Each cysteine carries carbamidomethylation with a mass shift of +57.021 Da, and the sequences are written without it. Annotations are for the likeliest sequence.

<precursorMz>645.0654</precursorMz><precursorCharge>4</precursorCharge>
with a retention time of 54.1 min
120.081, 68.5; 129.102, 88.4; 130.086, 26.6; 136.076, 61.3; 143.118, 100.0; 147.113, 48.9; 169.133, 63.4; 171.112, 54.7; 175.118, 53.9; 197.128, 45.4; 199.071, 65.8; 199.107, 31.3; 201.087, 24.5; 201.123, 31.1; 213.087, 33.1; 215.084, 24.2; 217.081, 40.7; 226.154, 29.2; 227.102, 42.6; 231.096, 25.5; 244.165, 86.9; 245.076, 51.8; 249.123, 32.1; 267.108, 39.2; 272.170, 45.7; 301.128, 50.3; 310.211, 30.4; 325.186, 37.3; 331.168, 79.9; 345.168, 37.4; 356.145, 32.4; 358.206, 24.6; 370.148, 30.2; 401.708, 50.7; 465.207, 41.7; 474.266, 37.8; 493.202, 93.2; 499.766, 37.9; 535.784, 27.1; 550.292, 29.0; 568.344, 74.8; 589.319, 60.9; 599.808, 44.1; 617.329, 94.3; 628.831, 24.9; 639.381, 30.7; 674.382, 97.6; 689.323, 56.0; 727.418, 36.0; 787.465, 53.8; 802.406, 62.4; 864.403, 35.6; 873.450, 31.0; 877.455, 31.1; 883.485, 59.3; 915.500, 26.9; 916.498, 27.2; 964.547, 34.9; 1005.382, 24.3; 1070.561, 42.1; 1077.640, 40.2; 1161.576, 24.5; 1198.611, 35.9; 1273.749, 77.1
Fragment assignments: 617.33 (b5) | 136.08 (Y immonium) | 175.12 (y1) | 272.17 (y2) | 1070.56 (y9) | 727.42 (y6) | 877.46 (b7) | 226.15 (b2) | 535.78 (y9++) | 628.83 (y11++)
Leading candidate: KPDYLPYAEDESVDDLAQQKPR
Confidence: probable, 90%
Alternatives: nothing close
Calculated mass: 2576.2395 Da
Error: -2.7 ppm
Intensity explained: 15%
Cleavages seen: 8 of 21
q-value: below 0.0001

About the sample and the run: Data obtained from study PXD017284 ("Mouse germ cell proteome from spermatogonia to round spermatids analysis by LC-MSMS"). Organism of origin: Mus musculus. The sample: material: male germ cells; time: round spermatids; fraction: fraction 1. Peptides were generated by digestion with trypsin. MS2 spectra: HCD, acquired on Q Exactive HF.